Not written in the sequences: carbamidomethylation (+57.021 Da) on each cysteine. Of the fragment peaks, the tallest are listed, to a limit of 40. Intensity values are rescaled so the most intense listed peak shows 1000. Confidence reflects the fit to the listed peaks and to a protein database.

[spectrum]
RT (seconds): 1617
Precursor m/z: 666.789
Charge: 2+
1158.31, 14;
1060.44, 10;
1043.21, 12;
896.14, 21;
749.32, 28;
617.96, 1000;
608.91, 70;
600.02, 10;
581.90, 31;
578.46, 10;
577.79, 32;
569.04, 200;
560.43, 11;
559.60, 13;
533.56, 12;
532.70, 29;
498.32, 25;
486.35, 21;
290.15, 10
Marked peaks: 486.35 y4, 896.14 y7 +SRS[Phospho], 498.32 y8^2 +V, 581.90 y9^2 +S[Phospho], 1158.31 b10, 532.70 y9-H3PO4^2, 749.32 b7-H3PO4, 1060.44 b10-H3PO4, 617.96 precursor-H3PO4^2
Peptide call: VAS[Phospho]VSRS[Phospho]PVDR 0.80 or VAS[Phospho]VS[Phospho]RSPVDR 0.15
Neutral mass: 1331.563 Da

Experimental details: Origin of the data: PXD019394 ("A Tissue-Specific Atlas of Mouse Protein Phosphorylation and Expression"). Organism(s): Mus musculus. Recorded for this sample: run type: fraction series; material: testis; extract: phosphopeptides, SCX-IMAC enrichment; fraction: 5. Protease used: trypsin. The measurements used LTQ Orbitrap as the mass spectrometer and CID for fragmentation. Low-resolution MS/MS; allow 0.5 m/z on fragment masses.